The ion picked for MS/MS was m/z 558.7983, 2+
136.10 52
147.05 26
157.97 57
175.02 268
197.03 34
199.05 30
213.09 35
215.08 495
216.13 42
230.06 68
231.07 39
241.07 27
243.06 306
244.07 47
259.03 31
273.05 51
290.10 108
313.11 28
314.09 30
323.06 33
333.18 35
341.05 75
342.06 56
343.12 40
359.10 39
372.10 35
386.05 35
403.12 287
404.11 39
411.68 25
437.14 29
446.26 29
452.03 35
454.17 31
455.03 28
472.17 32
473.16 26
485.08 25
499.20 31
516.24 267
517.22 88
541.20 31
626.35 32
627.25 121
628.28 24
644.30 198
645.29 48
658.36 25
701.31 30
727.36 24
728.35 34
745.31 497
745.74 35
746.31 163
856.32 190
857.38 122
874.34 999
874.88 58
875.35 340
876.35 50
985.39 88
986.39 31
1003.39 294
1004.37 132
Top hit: LEETQLLDR
P(correct): 0.99
Elemental formula: C47H81N13O18 | Calculated mass: 1115.5823 Da | Bond coverage: 8 of 8 | From protein: Fructose-1,6-bisphosphatase class 1 (fbp, Q118F5) | Residues: 14-22 | Neutral mass: 1115.582 Da | Order not fixed by the main ion series: none
Matched peaks: [(175.02, "y1"), (290.10, "y2"), (403.12, "y3"), (516.24, "y4"), (644.30, "y5"), (745.31, "y6"), (874.34, "y7"), (1003.39, "y8"), (243.06, "b2"), (372.10, "b3"), (473.16, "b4"), (157.97, "y1-NH3"), (273.05, "y2-NH3"), (386.05, "y3-NH3"), (499.20, "y4-NH3"), (626.35, "y5-H2O"), (627.25, "y5-NH3"), (727.36, "y6-H2O"), (728.35, "y6-NH3"), (856.32, "y7-H2O"), (985.39, "y8-H2O"), (215.08, "a2"), (404.11, "y3 isotope"), (517.22, "y4 isotope"), (628.28, "y5-NH3 isotope"), (645.29, "y5 isotope"), (1004.37, "y8 isotope")]

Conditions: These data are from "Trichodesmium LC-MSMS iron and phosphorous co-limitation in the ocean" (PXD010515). The material is from Trichodesmium erythraeum IMS101. The sample was digested using trypsin. Note that the instrument was Orbitrap Fusion. Low-resolution MS/MS; allow 0.5 m/z on fragment masses.